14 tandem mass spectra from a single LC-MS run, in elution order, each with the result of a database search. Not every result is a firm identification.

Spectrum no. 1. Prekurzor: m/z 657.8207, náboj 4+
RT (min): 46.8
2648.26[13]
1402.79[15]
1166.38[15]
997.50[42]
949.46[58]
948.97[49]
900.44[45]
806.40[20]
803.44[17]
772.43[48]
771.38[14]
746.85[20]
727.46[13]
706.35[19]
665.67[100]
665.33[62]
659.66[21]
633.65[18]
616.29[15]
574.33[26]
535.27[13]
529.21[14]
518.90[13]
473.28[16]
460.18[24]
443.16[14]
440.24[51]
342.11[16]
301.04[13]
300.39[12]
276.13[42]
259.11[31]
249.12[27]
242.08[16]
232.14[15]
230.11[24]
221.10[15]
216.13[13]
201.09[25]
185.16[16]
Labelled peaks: 232.14 y2 | 440.24 y4 | 706.35 y13++ | 806.40 y15++ | 900.44 y17++ | 948.97 y18++ | 997.50 y19++ | 665.33 y19+++ | 276.13 b2 | 259.11 b2-NH3 | 230.11 SAA internal | 665.67 y19+++ M+1
Match: FQSAAEPPSTSLSRPSGIC(+57.02)VDAHGR isolated at M+1 (strong)

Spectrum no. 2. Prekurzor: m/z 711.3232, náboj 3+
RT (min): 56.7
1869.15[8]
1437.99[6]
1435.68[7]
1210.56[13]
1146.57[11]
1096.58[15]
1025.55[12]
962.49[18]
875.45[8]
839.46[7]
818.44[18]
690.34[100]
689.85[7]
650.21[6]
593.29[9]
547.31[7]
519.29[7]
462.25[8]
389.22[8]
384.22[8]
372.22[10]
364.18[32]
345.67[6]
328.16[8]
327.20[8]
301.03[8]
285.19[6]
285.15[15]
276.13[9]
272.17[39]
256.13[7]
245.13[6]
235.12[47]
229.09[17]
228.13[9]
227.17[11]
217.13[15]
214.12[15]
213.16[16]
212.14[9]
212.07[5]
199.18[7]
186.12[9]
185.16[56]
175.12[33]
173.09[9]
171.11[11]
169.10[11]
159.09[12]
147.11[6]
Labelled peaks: 175.12 y1 | 462.25 y3 | 593.29 y4 | 690.34 y5 | 345.67 y5++ | 875.45 y6 | 962.49 y7 | 235.12 b2 | 364.18 b3-H2O | 159.09 imm(W)
Match: HPFWEETNESK(+57.02)PMWTR (moderate)

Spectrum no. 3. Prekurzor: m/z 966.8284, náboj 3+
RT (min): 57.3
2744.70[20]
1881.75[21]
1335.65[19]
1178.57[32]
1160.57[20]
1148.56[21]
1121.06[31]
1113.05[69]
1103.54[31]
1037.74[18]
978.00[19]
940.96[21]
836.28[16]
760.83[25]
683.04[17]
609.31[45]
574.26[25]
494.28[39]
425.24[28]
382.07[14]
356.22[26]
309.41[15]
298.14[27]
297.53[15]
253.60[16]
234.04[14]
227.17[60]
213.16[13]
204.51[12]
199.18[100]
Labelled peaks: 494.28 y3 | 609.31 y4 | 1121.06 y20++ | 1335.65 y24++ | 227.17 b2 | 356.22 b3 | 425.24 b4-H2O | 199.18 a2
Match: LIESVNPATGQPIAAVRPC(+57.02)TPDDYRR isolated at M+2 (weak)

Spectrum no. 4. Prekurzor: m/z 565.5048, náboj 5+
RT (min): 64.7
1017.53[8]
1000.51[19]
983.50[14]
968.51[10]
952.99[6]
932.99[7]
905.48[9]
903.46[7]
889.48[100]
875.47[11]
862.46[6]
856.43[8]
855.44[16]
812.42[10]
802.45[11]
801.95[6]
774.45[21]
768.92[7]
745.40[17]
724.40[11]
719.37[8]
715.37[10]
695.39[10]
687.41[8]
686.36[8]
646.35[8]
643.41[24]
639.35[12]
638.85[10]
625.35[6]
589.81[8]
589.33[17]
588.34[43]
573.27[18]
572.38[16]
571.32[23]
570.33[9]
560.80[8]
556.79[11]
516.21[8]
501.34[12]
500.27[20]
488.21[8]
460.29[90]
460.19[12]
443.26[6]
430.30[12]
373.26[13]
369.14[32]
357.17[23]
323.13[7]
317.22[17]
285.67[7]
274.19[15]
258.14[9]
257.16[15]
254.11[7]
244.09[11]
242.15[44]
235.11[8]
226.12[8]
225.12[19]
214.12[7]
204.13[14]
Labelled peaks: 274.19 y2 | 373.26 y3 | 460.29 y4 | 588.34 y5 | 687.41 y6 | 257.16 y2-NH3 | 570.33 y5-H2O | 571.32 y5-NH3 | 285.67 y5-H2O++ | 254.11 b3-H2O | 369.14 b4-H2O | 516.21 b5-H2O | 903.46 b17-H2O++ | 952.99 b18-H2O++
Match: EAADFLGPRPVPEHLHGVVNVQSVVR isolated at M+1 (weak)

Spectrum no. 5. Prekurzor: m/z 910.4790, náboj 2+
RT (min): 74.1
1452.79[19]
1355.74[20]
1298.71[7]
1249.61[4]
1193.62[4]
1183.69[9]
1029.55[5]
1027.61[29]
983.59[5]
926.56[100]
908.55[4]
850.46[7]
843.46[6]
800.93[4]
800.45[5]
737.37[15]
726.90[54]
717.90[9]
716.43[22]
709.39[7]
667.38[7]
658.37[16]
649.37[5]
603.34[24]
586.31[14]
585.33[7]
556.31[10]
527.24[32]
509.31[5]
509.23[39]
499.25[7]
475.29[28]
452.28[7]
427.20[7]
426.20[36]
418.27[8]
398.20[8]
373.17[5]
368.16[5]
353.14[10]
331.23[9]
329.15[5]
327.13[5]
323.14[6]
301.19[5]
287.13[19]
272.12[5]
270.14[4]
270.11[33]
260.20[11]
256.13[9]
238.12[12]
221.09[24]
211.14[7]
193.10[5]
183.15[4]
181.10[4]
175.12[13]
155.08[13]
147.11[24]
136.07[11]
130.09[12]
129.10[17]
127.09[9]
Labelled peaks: 147.11 y1 | 260.20 y2 | 331.23 y3 | 418.27 y4 | 475.29 y5 | 603.34 y6 | 716.43 y7 | 926.56 y9 | 1027.61 y10 | 1183.69 y11 | 1298.71 y12 | 1355.74 y13 | 1452.79 y14 | 726.90 y14++ | 221.09 b2 | 368.16 b3 | 129.10 y1-H2O | 130.09 y1-NH3 | 585.33 y6-H2O | 586.31 y6-NH3 | 908.55 y9-H2O | 717.90 y14-H2O++ | 193.10 a2 | 127.09 PG-CO internal | 155.08 PG internal | 183.15 PI-CO internal | 211.14 PI internal | 270.11 PGD internal | 272.12 DK(+27.99) internal | 329.15 GDK(+27.99) internal | 373.17 DK(+27.99)T internal | 426.20 PGDK(+27.99) internal | 452.28 PIIQ internal | 509.31 PIIQG internal | 527.24 PGDK(+27.99)T internal | 136.07 imm(Y)
Match: YGFPGDK(+27.99)TPIIQGSALK (strong)

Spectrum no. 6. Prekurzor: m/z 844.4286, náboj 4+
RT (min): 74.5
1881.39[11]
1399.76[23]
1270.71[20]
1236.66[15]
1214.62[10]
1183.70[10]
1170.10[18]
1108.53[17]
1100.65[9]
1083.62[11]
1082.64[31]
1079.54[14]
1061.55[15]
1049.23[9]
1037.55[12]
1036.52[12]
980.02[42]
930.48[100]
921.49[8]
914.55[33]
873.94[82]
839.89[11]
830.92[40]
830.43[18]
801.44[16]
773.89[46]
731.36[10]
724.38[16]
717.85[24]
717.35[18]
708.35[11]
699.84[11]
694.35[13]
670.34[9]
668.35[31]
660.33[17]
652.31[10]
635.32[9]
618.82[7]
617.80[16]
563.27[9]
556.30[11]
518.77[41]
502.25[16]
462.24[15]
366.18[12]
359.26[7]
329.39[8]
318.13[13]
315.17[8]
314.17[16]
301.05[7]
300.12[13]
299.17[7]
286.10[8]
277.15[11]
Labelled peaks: 668.35 y5 | 1036.52 y8 | 660.33 y11++ | 717.35 y12++ | 773.89 y13++ | 830.43 y14++ | 873.94 y15++ | 930.48 y16++ | 980.02 y17++ | 1061.55 y18++ | 366.18 b3 | 518.77 b9++ | 708.35 b12++ | 921.49 y16-H2O++ | 617.80 b11-H2O++ | 699.84 b12-NH3++ | 315.17 NLS internal | 717.85 y12++ M+1
Match: EVHKLDNLSDTYVISLINPADRPDENHLR isolated at M+1 (moderate) / EVHKLDN(+0.98)LSDTYVISLINPADRPDENHLR (very weak)
Deamidation and a 13C precursor both add about 1 Da.

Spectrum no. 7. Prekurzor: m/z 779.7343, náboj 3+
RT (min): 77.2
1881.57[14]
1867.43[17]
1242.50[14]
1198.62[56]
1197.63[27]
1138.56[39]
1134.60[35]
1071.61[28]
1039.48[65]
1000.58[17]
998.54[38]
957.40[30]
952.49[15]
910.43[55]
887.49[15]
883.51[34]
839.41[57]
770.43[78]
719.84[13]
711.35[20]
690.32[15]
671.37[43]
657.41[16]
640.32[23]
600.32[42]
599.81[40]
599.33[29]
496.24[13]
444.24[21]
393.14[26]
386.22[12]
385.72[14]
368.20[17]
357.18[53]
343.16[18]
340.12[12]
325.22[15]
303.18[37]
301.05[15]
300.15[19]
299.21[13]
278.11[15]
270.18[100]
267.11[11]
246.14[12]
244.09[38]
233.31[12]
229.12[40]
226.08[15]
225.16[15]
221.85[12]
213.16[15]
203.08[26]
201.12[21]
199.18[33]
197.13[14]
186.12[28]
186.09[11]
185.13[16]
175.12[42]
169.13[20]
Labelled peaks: 175.12 y1 | 640.32 y5 | 711.35 y6 | 839.41 y8 | 910.43 y9 | 1039.48 y10 | 1138.56 y11 | 600.32 b5 | 671.37 b6 | 770.43 b7 | 385.72 b7++ | 883.51 b8 | 998.54 b9 | 1197.63 b11 | 599.33 b11++ | 300.15 AVE internal | 357.18 LDQ internal
Match: RAQLMAVLDQAVEAGAAAQHER isolated at M+2 (very strong)

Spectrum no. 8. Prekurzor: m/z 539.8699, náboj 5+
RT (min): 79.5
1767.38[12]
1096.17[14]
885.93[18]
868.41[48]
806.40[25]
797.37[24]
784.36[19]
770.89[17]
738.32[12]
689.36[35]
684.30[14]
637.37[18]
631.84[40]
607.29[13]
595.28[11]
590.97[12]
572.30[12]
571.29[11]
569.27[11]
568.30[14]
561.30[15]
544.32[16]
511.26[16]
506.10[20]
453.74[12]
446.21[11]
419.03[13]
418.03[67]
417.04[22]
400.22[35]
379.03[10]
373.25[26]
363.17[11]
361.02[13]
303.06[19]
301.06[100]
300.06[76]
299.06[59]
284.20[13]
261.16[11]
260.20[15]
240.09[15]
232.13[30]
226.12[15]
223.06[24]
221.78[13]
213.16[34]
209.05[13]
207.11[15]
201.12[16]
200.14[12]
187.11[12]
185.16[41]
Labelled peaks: 373.25 y3 | 453.74 y7++ | 511.26 y8++ | 631.84 y10++ | 689.36 y11++ | 770.89 y12++ | 806.40 y13++ | 569.27 b11-NH3++
Match: NADLHFNLGTAYDKLDRFDDVVR isolated at M+1 (strong)

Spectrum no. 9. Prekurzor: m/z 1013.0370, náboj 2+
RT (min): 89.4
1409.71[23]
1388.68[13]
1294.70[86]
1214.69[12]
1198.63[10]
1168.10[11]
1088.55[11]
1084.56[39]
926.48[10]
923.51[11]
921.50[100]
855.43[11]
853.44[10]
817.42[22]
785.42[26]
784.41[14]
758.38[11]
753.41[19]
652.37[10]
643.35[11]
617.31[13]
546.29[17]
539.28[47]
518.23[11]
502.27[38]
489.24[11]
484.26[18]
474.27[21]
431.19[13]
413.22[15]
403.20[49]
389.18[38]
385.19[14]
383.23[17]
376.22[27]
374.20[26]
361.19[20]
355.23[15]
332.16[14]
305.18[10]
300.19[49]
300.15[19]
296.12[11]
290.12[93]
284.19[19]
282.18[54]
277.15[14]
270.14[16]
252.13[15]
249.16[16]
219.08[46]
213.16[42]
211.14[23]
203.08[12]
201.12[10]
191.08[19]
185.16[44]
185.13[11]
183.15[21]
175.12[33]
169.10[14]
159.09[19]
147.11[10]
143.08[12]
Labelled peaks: 147.11 y1 | 305.18 y3 | 376.22 y4 | 539.28 y5 | 753.41 y7 | 921.50 y9 | 1084.56 y10 | 1294.70 y12 | 1409.71 y13 | 213.16 b2 | 300.19 b3 | 502.27 b5 | 282.18 b3-H2O | 413.22 b4-H2O | 484.26 b5-H2O | 185.16 a2 | 474.27 a5 | 169.10 PA internal | 183.15 PI-CO internal | 185.13 AI internal | 191.08 SM-CO internal | 201.12 IS internal | 203.08 MA internal | 211.14 PI internal | 219.08 SM internal | 249.16 IY-CO internal | 252.13 PAT-H2O internal | 270.14 PAT internal | 277.15 IY internal | 290.12 SMA internal | 300.15 AID internal | 332.16 ISM internal | 374.20 PIY internal | 383.23 PATI internal | 403.20 ISMA internal | 431.19 MAID internal | 546.29 PATIY internal
Match: VISMAIDPIYPATIYAGTK isolated at M+1 (very strong)

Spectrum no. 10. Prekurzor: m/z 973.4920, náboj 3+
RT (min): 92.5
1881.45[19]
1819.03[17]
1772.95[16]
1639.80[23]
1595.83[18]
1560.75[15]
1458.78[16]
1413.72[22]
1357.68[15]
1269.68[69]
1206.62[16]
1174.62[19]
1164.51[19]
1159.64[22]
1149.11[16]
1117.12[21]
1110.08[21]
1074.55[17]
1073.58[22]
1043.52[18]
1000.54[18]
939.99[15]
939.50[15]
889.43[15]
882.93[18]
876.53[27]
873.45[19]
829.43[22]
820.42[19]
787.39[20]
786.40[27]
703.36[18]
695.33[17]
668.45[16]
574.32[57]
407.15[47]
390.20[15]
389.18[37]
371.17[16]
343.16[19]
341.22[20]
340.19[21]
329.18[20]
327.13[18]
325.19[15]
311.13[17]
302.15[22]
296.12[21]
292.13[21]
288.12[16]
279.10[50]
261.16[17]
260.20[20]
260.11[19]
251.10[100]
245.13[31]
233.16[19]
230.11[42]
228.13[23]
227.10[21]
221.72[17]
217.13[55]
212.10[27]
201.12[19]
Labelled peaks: 1772.95 y15 | 1000.54 y18++ | 1149.11 y21++ | 1206.62 y22++ | 279.10 b2 | 407.15 b3 | 1159.64 y10-CH4SO | 1117.12 y21-CH4SO++ | 251.10 a2
Match: DYQVDPVTGAVLHADLFEISM(+15.99)SKPIR isolated at M+1 (weak)

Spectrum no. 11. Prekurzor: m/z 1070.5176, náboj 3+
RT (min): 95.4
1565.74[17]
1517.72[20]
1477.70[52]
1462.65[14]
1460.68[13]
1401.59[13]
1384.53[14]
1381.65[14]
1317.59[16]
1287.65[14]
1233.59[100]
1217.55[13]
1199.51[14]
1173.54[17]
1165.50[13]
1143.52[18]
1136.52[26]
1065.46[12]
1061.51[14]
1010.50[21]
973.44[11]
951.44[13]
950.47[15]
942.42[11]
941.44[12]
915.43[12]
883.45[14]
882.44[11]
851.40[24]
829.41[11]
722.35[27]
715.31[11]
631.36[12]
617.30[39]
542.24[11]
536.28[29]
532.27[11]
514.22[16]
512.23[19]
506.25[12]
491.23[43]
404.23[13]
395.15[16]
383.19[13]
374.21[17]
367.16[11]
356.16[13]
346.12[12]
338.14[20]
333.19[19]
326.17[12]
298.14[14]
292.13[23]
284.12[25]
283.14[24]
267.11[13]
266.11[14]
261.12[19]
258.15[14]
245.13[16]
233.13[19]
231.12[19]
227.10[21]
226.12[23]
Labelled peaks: 536.28 y4 | 722.35 y5 | 851.40 y6 | 950.47 y7 | 1136.52 y9 | 1233.59 y10 | 617.30 y10++ | 1477.70 y12 | 882.44 b8 | 1010.50 b9 | 258.15 y2-NH3 | 404.23 y3-H2O | 1460.68 y12-NH3 | 491.23 b5-H2O | 266.11 PGE-H2O internal | 284.12 PGE internal | 374.21 PLY internal | 383.19 PGEV internal | 512.23 PGEVE internal | 883.45 b8 M+1
Match: GADKHPLYQYLTEQSPFPGEVEWNFQK isolated at M+1 (moderate) / GADKHPLYQ(+0.98)YLTEQSPFPGEVEWNFQK (very weak)
Deamidation and a 13C precursor both add about 1 Da.

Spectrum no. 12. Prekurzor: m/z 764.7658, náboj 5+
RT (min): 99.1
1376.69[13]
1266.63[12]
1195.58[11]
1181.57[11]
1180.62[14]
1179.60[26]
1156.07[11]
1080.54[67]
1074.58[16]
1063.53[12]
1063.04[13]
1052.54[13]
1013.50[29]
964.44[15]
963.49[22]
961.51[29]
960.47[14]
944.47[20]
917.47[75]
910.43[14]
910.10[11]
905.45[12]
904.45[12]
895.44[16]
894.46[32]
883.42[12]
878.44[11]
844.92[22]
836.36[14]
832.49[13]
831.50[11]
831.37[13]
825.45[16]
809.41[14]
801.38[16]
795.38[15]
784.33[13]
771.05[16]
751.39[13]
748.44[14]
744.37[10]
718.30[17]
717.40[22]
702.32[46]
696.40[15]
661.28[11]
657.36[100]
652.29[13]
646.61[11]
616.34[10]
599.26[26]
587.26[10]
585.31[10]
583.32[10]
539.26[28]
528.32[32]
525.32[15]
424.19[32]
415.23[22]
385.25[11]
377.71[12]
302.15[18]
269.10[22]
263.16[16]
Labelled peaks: 525.32 y4 | 263.16 y4++ | 795.38 y14++ | 844.92 y15++ | 894.46 y16++ | 1013.50 y18++ | 1063.04 y19++ | 587.26 b5 | 718.30 b6 | 944.47 b8
Match: SMRPDMILM(+15.99)SGGTDGGAVTHVVEMAEYVAAAEPRPR isolated at M+2 (moderate) / SMRPDM(+15.99)ILMSGGTDGGAVTHVVEMAEYVAAAEPRPR isolated at M+2 (very weak)
Same sequence; the site is what is uncertain.

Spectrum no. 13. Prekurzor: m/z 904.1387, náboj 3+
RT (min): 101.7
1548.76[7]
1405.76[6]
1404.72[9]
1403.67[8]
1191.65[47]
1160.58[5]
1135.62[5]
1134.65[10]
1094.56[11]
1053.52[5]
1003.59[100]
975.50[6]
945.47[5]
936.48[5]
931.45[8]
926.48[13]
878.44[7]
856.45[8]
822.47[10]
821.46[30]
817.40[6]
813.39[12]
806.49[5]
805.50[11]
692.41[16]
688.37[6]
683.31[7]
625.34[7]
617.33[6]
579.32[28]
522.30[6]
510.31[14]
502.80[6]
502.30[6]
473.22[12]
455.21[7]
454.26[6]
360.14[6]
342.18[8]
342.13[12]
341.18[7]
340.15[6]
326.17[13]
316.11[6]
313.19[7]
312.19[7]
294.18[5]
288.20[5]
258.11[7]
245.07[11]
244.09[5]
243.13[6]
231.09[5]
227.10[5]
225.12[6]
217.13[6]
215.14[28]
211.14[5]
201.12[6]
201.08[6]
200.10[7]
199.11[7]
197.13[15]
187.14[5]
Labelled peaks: 288.20 y2 | 522.30 y4 | 579.32 y5 | 692.41 y6 | 805.50 y7 | 1003.59 y9 | 502.30 y9++ | 215.14 b2 | 473.22 b4 | 813.39 b8 | 926.48 b9 | 1160.58 b11 | 1403.67 b14 | 197.13 b2-H2O | 326.17 b3-H2O | 455.21 b4-H2O | 187.14 a2 | 199.11 PT internal | 201.08 AE internal | 227.10 EP internal | 231.09 TE internal | 244.09 EGG internal | 258.11 AEG internal | 294.18 PTL-H2O internal | 312.19 PTL internal | 341.18 PGSV internal | 342.13 TEE-H2O internal | 360.14 TEE internal | 454.26 PGSVL internal | 617.33 PGSVLY internal | 502.80 y9++ M+1
Match: ITEEPGSVLYAEGGVGM(+15.99)PTLIGYAIR isolated at M+1 (strong)

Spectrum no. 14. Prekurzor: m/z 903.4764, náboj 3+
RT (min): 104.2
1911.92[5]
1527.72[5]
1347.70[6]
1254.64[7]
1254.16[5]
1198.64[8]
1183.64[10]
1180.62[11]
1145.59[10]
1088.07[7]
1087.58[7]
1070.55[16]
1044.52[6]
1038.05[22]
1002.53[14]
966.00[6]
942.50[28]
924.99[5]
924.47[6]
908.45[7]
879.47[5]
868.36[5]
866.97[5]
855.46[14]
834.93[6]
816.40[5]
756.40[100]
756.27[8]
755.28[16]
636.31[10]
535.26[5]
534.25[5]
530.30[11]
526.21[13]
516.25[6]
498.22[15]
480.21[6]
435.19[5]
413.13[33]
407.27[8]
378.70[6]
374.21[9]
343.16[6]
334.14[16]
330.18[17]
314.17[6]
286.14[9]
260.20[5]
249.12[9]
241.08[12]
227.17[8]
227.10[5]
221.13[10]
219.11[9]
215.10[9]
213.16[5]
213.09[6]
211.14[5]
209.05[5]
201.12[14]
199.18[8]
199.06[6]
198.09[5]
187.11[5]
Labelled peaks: 260.20 y2 | 407.27 y3 | 866.97 y14++ | 1002.53 y17++ | 1038.05 y18++ | 1087.58 y19++ | 1180.62 y21++ | 1254.16 y22++ | 201.12 b2 | 534.25 b5 | 330.18 b3-H2O | 516.25 b5-H2O
Match: VTFADVAGVDEAKDELREIIEFLK isolated at M+1 (strong)

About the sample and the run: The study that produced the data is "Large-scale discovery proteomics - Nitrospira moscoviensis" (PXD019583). Source organism: Nitrospira moscoviensis. The sample: run type: fraction series; strain: M-1; genome: NZ_CP011801.1; material: cells; medium: NOB mineral salts medium with nitrite; setting: membrane bioreactor, steady state; extract: soluble protein fraction, high pH reversed-phase fractionated; fraction: high pH fraction 6. Protease: trypsin. Spectra were acquired on Q Exactive.